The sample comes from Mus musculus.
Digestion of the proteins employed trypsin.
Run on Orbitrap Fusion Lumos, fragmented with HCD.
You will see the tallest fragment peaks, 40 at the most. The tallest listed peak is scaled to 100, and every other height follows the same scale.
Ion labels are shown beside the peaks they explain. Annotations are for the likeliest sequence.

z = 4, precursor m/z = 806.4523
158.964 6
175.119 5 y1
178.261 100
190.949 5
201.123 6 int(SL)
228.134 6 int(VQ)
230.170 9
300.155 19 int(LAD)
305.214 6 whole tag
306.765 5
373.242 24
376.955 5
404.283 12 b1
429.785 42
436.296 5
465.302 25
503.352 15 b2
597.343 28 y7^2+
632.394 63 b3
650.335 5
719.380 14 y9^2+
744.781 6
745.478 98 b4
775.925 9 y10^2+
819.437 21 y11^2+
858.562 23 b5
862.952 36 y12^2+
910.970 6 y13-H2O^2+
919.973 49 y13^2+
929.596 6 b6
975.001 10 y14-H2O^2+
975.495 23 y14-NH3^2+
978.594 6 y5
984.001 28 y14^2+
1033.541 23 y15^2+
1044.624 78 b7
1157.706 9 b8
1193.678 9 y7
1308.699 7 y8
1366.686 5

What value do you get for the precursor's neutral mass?
Multiplying (m/z − 1.00728) by 4 gives a neutral mass of 3221.780 Da.

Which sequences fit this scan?
[+304.2071]-VVELLADIVQNSSLEDSQIEK[+304.2071]ER 99%

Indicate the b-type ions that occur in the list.
b1, b2, b3, b4, b5, b6, b7 and b8.